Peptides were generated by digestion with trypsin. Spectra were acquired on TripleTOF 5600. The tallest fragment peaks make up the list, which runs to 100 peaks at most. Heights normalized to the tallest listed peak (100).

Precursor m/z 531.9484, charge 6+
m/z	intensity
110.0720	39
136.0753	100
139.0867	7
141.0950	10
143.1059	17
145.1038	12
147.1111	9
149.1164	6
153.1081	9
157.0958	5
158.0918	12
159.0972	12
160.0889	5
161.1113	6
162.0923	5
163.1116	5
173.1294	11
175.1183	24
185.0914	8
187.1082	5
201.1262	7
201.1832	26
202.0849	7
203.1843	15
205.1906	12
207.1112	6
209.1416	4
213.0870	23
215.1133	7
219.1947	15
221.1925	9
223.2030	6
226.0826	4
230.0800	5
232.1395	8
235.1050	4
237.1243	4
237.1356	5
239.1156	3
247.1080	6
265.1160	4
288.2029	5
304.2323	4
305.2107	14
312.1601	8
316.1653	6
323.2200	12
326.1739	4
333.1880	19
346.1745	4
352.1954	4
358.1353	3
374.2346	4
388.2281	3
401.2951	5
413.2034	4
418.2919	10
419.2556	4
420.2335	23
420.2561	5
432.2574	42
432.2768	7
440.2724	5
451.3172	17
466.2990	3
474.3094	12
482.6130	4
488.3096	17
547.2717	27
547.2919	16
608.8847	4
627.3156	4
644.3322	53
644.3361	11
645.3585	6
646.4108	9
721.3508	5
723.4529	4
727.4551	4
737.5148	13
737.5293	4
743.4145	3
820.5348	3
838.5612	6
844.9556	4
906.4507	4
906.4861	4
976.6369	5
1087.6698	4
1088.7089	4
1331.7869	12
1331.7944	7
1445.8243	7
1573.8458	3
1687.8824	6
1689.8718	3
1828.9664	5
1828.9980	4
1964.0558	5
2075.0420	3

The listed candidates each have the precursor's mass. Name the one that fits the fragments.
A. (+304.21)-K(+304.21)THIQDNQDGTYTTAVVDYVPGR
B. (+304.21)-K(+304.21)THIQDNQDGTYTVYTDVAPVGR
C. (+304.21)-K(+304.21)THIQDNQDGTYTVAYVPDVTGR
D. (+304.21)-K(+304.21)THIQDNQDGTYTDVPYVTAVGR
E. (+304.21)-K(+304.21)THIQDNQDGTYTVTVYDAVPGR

Selected: C, (+304.21)-K(+304.21)THIQDNQDGTYTVAYVPDVTGR. Looking at matched b and y ions, we get 11 for A, 11 for B, 17 for C, 11 for D and 11 for E.

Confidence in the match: confident
Assigned peaks:
imm(H) 110.07
imm(Y) 136.08
y1-17 158.09
y1 175.12
y2-17 215.11
y2 232.14
cleaved tag 305.21
y3-17 316.17
y3 333.19
internal THI 352.20
internal QDN 358.14
internal PDVT 413.20
y4 432.26
b7(3+) 482.61
b3(2+) 488.31
y5 547.29
b5(2+) 608.88
y6-17 627.32
y6 644.34
b1 737.51
y7 743.41
b2-18 820.53
b2 838.56
b9(2+) 844.96
y8 906.45
b4 1088.71
b6 1331.79
b7 1445.82
b11-18 1828.97